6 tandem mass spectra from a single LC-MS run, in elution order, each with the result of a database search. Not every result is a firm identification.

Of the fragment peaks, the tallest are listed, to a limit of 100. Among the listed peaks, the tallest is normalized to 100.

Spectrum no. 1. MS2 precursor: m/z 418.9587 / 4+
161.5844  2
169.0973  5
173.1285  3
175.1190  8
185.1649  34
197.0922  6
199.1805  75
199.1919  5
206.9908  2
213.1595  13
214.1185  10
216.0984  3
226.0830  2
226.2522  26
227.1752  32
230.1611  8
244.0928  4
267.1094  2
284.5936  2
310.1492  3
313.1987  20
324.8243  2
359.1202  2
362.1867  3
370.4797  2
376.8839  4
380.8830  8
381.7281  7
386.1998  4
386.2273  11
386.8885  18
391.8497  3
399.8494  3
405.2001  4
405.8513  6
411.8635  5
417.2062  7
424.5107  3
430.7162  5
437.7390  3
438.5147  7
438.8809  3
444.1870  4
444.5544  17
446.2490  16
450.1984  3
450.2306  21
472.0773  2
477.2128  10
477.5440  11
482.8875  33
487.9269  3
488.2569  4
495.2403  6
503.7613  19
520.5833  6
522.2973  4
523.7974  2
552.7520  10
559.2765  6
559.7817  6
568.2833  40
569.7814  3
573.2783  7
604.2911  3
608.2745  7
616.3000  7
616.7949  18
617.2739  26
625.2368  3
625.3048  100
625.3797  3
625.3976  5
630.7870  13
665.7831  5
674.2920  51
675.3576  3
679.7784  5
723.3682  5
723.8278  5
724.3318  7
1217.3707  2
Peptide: LLVNEDEHPS(+79.97)KRR (firm)
Monoisotopic mass: 1671.8094 Da | Neutral mass: 1671.806 Da
Matched peaks:
175.1190  y1
185.1649  int(LV-CO)
199.1805  a2
213.1595  int(LV)
214.1185  int(VN)
216.0984  int(NE-CO)
226.0830  int(NE-H2O)
227.1752  b2
230.1611  y3²⁺
244.0928  int(NE)
267.1094  int(EH)
313.1987  y5-H3PO4²⁺
359.1202  int(NED)
362.1867  y5²⁺
381.7281  y6-H3PO4²⁺
430.7162  y6²⁺
446.2490  y7-H3PO4²⁺
482.8875  y11³⁺
495.2403  y7²⁺
503.7613  y8-H3PO4²⁺
520.5833  y12³⁺
552.7520  y8²⁺
568.2833  y9-H3PO4²⁺
617.2739  y9²⁺
625.3048  y10-H3PO4²⁺
665.7831  y10-NH3²⁺
674.2920  y10²⁺
723.3682  y5
723.8278  y11²⁺
724.3318  y11²⁺ 13C

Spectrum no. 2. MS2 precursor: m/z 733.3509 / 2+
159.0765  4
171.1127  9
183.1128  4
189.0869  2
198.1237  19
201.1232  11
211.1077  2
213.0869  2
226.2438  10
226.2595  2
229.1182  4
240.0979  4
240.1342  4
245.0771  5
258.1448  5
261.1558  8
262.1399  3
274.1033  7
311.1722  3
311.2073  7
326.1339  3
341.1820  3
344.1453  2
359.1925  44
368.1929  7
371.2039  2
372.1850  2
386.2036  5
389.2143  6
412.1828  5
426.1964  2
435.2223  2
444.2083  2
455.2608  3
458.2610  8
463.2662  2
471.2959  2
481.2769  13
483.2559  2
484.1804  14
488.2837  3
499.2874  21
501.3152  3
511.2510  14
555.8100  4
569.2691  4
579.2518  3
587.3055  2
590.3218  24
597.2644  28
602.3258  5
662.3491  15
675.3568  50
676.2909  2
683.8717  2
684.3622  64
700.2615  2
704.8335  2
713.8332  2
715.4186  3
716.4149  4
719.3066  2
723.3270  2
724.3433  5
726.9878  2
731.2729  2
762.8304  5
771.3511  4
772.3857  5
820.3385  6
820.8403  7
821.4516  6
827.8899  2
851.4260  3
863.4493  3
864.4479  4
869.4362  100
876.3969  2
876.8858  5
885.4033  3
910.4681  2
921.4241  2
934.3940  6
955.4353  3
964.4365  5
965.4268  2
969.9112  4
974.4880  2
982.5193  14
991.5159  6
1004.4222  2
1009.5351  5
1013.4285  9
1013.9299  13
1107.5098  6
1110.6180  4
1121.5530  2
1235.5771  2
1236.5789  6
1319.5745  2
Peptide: STS(+79.97)KIPGQEVPDK (firm)
Monoisotopic mass: 1464.6861 Da | Organism: Arabidopsis thaliana | Neutral mass: 1464.687 Da
Matched peaks:
189.0869  b2
213.0869  int(PD)
262.1399  y2
341.1820  y3-H2O
359.1925  y3
386.2036  b4-H3PO4
412.1828  int(PGQE)
435.2223  y8²⁺
458.2610  y4
483.2559  y9-NH3²⁺
484.1804  b4
499.2874  b5-H3PO4
511.2510  int(PGQEV)
555.8100  y10²⁺
569.2691  a5
579.2518  b5-H2O
587.3055  y5
590.3218  y11-H3PO4²⁺
597.2644  b5
684.3622  parent-H3PO4²⁺
724.3433  parent-H2O²⁺
772.3857  y7
851.4260  y8-H2O
869.4362  y8
910.4681  b9-H3PO4
982.5193  y9
1009.5351  b10-H3PO4
1107.5098  b10
1110.6180  y10
Looks chimeric with: EVDEQM(+15.99)INVQNK (2+), giving b2 229.1182, y2 261.1558, b3 344.1453, y3 389.2143, y4 488.2837, y5 602.3258

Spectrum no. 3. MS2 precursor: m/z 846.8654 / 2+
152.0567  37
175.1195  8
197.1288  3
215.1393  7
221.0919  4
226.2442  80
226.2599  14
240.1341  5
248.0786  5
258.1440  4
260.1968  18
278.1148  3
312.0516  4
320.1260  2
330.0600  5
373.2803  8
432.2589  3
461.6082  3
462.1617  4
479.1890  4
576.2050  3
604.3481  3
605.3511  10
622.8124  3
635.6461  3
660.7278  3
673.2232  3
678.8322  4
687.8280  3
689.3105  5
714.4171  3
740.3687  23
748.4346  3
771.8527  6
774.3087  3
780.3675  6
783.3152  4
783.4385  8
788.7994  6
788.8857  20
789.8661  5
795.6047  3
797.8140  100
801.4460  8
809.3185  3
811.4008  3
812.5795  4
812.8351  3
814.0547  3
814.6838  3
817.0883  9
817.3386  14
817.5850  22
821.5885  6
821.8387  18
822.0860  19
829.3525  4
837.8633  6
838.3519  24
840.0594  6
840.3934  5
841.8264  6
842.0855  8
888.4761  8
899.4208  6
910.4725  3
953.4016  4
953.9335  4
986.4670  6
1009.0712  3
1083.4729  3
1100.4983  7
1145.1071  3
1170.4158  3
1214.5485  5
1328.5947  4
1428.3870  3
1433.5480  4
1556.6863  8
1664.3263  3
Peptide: YGGSNNNSSSS(+79.97)NALLK (tentative); else YGGSNNNSSS(+79.97)SNALLK (speculative); else YGGSNNNSS(+79.97)SSNALLK (speculative)
The peaks do not settle the modification site.
Neutral mass: 1691.716 Da
Matched peaks under the best match:
221.0919  b2
260.1968  y2
278.1148  b3
373.2803  y3
462.1617  b5-NH3
479.1890  b5
576.2050  b6-NH3
687.8280  y14-H3PO4²⁺
714.4171  y7-H3PO4
801.4460  y8-H3PO4
837.8633  parent-H2O²⁺
838.3519  parent-NH3²⁺
888.4761  y9-H3PO4
899.4208  y8
986.4670  y9
1083.4729  y10-NH3
1100.4983  y10
1214.5485  y11
1328.5947  y12
1433.5480  b14

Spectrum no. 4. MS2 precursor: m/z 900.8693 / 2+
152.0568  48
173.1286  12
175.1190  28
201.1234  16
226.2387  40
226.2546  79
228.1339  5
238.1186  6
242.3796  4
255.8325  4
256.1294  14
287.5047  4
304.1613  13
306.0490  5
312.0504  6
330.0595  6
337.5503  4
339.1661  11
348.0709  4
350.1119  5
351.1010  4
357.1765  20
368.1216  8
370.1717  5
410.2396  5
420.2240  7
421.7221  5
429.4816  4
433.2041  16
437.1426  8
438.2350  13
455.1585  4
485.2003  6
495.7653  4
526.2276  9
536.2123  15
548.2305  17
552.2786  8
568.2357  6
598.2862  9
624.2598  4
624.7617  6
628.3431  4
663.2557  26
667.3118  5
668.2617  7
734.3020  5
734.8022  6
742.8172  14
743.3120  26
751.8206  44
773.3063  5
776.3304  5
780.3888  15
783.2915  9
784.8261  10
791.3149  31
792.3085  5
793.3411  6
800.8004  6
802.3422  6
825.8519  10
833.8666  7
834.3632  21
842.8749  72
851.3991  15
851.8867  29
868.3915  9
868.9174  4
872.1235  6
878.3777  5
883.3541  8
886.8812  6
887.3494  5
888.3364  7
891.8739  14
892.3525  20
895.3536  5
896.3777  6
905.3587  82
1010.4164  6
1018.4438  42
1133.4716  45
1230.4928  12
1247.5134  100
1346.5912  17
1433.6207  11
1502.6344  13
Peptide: VTS(+79.97)SVNDLNQDDEER (firm)
Monoisotopic mass: 1799.7211 Da | Neutral mass: 1799.724 Da
Matched peaks:
173.1286  a2
175.1190  y1
201.1234  b2
228.1339  int(LN)
304.1613  y2
350.1119  b3-H2O
357.1765  b4-H3PO4
368.1216  b3
433.2041  y3
437.1426  b4-H2O
455.1585  b4
536.2123  b5-H2O
548.2305  y4
624.2598  y10²⁺
624.7617  y10²⁺ 13C
663.2557  y5
668.2617  b6
751.8206  y13-H3PO4²⁺
773.3063  y6-H2O
783.2915  b7
791.3149  y6
802.3422  y14-H3PO4²⁺
851.8867  parent-H3PO4²⁺
887.3494  y7-H2O
888.3364  y7-NH3
892.3525  parent-NH3²⁺
896.3777  b8
905.3587  y7
1010.4164  b9
1018.4438  y8
1133.4716  y9
1230.4928  y10-NH3
1247.5134  y10
1346.5912  y11
1433.6207  y12
1502.6344  y13-H3PO4

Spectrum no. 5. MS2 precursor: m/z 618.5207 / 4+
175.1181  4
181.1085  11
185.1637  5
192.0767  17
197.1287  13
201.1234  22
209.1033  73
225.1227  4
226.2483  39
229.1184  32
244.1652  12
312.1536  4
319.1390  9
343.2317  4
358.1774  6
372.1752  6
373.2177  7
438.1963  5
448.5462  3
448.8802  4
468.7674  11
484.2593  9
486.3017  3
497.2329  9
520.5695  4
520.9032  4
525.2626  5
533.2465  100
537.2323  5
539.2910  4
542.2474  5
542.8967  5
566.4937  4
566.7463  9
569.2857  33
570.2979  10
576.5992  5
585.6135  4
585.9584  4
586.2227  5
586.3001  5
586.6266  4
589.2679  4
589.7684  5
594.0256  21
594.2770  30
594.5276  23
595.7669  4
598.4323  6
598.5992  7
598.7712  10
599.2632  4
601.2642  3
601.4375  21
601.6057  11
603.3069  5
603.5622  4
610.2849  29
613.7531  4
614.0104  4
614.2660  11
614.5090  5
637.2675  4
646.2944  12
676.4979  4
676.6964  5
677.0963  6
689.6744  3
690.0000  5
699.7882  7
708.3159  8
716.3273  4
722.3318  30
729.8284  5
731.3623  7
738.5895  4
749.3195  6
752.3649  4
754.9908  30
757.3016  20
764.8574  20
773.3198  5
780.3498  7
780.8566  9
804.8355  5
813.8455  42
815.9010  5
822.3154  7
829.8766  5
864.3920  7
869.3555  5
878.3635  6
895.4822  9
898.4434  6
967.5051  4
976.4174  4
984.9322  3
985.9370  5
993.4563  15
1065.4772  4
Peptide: AHPVDGS(+79.97)PATDGGHVPMKPS(+79.97)PTR (firm)
Monoisotopic mass: 2470.0502 Da | Neutral mass: 2470.054 Da
Matched peaks:
175.1181  y1
181.1085  a2
209.1033  b2
312.1536  int(PVD)
319.1390  y5²⁺
372.1752  b8-H3PO4²⁺
373.2177  y3
448.5462  y12³⁺
448.8802  y12³⁺ 13C
497.2329  y8²⁺
520.5695  y14³⁺
520.9032  y14³⁺ 13C
539.2910  y5-H3PO4
566.4937  y21⁴⁺
566.7463  y21⁴⁺ 13C
576.5992  y16³⁺
594.0256  parent-H3PO4⁴⁺
594.2770  parent-H3PO4⁴⁺ 13C
594.5276  parent-H3PO4⁴⁺ 13C2
614.0104  parent-H2O⁴⁺
614.2660  parent-NH3⁴⁺
637.2675  y5
646.2944  b7-H3PO4
729.8284  y13²⁺
731.3623  y14-H3PO4²⁺
754.9908  y21³⁺
780.3498  y14²⁺
780.8566  y14²⁺ 13C
864.3920  y16²⁺
895.4822  y8-H3PO4
976.4174  y18²⁺
984.9322  y19-H3PO4²⁺
993.4563  y8

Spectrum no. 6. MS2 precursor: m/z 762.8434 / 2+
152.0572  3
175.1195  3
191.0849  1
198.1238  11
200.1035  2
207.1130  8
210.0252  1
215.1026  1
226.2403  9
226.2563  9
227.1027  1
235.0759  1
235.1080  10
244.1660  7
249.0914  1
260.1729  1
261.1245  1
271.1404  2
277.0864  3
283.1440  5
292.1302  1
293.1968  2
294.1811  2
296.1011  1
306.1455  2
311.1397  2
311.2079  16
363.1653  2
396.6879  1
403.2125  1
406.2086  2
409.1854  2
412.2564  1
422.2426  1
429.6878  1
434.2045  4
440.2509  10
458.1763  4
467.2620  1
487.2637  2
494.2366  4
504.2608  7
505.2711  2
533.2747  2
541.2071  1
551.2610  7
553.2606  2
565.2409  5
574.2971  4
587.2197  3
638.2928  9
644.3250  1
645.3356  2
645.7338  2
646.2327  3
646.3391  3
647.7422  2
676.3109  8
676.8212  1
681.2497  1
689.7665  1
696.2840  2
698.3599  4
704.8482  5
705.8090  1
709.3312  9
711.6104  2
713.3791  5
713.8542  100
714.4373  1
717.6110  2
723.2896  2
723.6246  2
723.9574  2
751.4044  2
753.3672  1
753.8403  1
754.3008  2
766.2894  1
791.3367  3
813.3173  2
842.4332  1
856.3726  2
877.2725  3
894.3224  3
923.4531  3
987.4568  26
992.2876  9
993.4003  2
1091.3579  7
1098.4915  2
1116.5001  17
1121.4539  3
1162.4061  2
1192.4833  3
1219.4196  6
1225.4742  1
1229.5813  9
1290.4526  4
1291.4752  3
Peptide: S(+79.97)KIEPVDGDTPMR (firm)
Monoisotopic mass: 1523.6691 Da | Neutral mass: 1523.672 Da
Matched peaks:
175.1195  y1
198.1238  b2-H3PO4
215.1026  int(VD)
227.1027  int(EP)
296.1011  b2
311.2079  b3-H3PO4
403.2125  y3
409.1854  b3
440.2509  b4-H3PO4
494.2366  y9²⁺
504.2608  y4
676.3109  y6
713.8542  parent-H3PO4²⁺
751.4044  b7-H3PO4
753.8403  parent-H2O²⁺
791.3367  y7
923.4531  b9-H3PO4
987.4568  y9
1098.4915  y10-H2O
1116.5001  y10
1229.5813  y11

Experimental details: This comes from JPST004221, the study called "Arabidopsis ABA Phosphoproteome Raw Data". Source species: Arabidopsis thaliana. The study tracks how the Arabidopsis phosphoproteome responds to abscisic acid over time in shoots and roots. Two-week-old wild-type Col-0 seedlings were treated with 50 µM ABA for 0, 15, 30 and 90 min, with three independent biological replicates per condition. Conditions of this sample: strain: Col-0; genotype: wild type; material: root; treatment: abscisic acid (ABA); dose: 50 µM; time: 0 min; extract: phosphopeptide enrichment (HAMMOC). Protease used: trypsin. Mass spectrometer: Q Exactive. Fragmentation method: HCD.